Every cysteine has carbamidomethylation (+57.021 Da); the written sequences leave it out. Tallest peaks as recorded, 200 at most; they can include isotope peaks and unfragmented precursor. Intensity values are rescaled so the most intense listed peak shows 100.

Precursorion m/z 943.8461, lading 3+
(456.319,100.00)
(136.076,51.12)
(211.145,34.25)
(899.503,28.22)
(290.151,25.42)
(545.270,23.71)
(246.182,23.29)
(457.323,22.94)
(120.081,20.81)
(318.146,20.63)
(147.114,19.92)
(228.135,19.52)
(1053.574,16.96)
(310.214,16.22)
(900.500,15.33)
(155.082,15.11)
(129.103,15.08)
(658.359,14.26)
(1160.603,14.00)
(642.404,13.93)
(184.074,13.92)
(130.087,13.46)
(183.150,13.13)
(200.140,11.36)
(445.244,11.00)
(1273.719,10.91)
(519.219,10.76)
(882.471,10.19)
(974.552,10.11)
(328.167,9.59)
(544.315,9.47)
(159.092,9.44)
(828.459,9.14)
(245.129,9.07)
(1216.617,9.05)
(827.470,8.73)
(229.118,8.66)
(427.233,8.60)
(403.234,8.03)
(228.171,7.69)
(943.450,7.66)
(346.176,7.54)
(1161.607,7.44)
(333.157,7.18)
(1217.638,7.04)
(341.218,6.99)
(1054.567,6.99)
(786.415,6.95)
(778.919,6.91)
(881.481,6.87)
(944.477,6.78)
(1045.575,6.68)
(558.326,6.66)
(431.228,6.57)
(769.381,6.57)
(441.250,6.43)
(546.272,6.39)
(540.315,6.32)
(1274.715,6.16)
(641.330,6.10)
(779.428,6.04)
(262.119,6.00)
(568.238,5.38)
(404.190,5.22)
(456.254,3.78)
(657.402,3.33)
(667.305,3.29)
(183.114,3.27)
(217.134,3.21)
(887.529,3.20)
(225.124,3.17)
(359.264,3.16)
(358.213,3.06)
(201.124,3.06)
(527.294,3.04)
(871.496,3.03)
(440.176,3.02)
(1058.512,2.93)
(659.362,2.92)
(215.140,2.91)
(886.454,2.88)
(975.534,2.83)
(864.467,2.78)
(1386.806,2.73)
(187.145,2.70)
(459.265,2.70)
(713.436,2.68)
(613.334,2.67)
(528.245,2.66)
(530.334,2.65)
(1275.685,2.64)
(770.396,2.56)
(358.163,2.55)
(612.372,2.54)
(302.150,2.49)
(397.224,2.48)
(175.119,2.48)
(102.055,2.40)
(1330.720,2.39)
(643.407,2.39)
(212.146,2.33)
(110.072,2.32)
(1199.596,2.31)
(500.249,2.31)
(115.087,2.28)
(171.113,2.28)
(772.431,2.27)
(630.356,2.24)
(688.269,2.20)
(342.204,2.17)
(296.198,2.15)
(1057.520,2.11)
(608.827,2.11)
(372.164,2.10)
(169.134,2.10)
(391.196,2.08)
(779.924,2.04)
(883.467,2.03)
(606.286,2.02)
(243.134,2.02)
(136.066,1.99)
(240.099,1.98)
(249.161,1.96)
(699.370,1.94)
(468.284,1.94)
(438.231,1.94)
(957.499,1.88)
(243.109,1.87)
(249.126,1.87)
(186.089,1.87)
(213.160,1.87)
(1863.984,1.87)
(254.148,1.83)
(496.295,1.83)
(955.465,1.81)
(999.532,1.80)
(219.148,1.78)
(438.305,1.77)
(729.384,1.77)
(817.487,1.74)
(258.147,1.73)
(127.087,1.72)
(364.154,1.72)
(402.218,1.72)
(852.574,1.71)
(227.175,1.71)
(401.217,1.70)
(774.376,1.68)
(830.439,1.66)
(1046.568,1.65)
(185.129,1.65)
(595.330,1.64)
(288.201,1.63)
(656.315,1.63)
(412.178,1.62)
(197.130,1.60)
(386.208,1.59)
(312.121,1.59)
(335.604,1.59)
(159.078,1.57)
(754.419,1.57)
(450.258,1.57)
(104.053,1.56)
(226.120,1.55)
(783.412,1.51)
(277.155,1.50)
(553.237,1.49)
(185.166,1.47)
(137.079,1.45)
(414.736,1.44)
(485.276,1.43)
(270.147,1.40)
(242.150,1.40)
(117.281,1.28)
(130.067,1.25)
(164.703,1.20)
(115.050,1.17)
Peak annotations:
y1 +K: 147.114
y2 +V: 246.182
y3 +L: 359.264
y4 +P: 456.319
y5 +W: 642.404
y6 +A: 713.436
y7 +N: 827.470
y8 +F: 974.552
y9 +A: 1045.575
y10 +D: 1160.603
y11 +L: 1273.719
y12 +L: 1386.806
b2 +LP: 211.145
b3 +F: 358.213
b4 +T: 459.265
b5 +V: 558.326
b6 +V: 657.402
b8 +NG: 828.459
b9 +A: 899.503
b11 +PG: 1053.574
b12 +Y: 1216.617
y1-H2O: 129.103
y1-NH3: 130.087
y2-H2O: 228.171
y4-H2O: 438.305
y17-NH3^2+: 957.499
b4-H2O: 441.250
b5-H2O: 540.315
b7-NH3: 754.419
b9-H2O: 881.481
b9-NH3: 882.471
b12-NH3: 1199.596
a2: 183.150
a5: 530.334
internal PG-CO: 127.087
internal PG: 155.082
internal TV-H2O: 183.114
internal LV-CO: 185.166
internal NA: 186.089
internal IN-CO: 200.140
internal TV: 201.124
internal LV: 213.160
internal PF-CO: 217.134
internal GAP: 226.120
internal LL: 227.175
internal IN: 228.135
internal LD: 229.118
internal NGA: 243.109
internal PF: 245.129
internal FT: 249.126
internal YI-CO: 249.161
internal FN: 262.119
internal YI: 277.155
internal PLV: 310.214
internal PGY: 318.146
internal PFT-H2O: 328.167
internal AFN: 333.157
internal INL: 341.218
internal LLD: 342.204
internal PFT: 346.176
internal YIN: 391.196
internal WPL: 397.224
internal PGYI: 431.228
internal PFTV: 445.244
internal WPLV: 496.295
internal PFTVV: 544.315
internal PGYIN: 545.270
internal PFTVVN: 658.359
immonium F: 120.081
immonium Y: 136.076
immonium W: 159.092
immonium Y isotope: 137.079
b2 isotope: 212.146
y4 isotope: 457.323
internal PGYIN isotope: 546.272
y5 isotope: 643.407
internal PFTVVN isotope: 659.362
b9-NH3 isotope: 883.467
b9 isotope: 900.500
y10 isotope: 1161.607
y11 isotope: 1274.715
Proposed sequence: LPFTVVNGAPGYINLLDAFNAWPLVK (high, 99%)
Modifications: none
Backbone bonds with an ion: 21 of 25
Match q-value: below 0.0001
Species: Neurospora crassa
Order taken from the database: L1-P2, N7-G8, P10-G11, I13-N14

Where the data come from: Species: Neurospora crassa. Digestion protease: trypsin. Spectrometer: Q Exactive.